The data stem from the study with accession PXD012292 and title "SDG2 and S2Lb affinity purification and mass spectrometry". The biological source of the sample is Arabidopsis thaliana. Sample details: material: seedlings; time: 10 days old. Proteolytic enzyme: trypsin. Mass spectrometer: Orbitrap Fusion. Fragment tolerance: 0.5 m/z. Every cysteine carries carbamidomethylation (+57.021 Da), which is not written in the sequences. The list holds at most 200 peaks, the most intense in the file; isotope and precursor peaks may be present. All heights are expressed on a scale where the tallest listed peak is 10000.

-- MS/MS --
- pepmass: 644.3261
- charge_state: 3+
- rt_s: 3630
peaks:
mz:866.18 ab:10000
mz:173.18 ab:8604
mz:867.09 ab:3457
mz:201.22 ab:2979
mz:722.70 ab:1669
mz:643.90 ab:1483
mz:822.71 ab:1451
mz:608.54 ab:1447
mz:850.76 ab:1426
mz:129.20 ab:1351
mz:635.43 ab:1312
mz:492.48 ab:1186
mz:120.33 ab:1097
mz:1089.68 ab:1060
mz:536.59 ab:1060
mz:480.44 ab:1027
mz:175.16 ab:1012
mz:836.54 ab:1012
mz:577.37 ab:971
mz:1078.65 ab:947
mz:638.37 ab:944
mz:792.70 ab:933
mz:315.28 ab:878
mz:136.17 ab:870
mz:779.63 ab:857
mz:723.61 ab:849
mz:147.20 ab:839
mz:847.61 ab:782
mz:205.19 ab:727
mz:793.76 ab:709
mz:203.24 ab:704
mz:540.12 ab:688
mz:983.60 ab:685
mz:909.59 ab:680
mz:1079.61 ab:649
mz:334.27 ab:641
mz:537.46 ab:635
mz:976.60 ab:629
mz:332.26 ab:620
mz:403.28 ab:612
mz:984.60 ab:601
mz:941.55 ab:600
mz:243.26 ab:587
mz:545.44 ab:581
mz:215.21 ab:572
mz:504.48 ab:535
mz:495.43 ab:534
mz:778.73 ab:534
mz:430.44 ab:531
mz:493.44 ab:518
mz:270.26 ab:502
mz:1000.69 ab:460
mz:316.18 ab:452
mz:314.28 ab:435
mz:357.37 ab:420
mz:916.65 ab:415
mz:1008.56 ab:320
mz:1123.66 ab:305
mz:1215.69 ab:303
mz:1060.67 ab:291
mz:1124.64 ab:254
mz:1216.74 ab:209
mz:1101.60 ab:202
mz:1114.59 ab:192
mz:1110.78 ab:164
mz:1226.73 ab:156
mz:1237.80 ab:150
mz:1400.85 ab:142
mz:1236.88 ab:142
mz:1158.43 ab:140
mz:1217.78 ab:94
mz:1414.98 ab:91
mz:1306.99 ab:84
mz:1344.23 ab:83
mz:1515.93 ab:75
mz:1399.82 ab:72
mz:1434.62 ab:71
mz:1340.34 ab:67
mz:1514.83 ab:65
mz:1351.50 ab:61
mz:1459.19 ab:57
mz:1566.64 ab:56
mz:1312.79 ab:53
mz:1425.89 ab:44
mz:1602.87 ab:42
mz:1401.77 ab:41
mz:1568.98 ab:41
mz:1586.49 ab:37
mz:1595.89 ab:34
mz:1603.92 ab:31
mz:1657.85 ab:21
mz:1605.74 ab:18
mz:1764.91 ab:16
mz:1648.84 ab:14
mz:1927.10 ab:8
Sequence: SISSIDIHHFADLYNAK (0.99)
PTMs: none
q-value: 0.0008
Observed mass: 1929.956 Da
Order not shown by the fragments: S1-I2, S4-I5, D6-I7, F10-L13, N15-A16
Marked peaks: 120.33: F immonium; 129.20: y1-H2O; 136.17: Y immonium; 147.20: y1; 173.18: a2; 201.22: b2; 270.26: b3-H2O; 314.28: y3-H2O; 315.28: y3-NH3; 332.26: y3; 357.37: b4-H2O; 495.43: y4; 540.12: y9^2; 608.54: y5 or y10^2; 638.37: prec-H2O^3; 722.70: y12^2; 822.71: y14^2; 866.18: y15^2; 941.55: y8; 1060.67: y9-H2O; 1078.65: y9; 1079.61: y9 isotope; 1215.69: y10; 1216.74: y10 isotope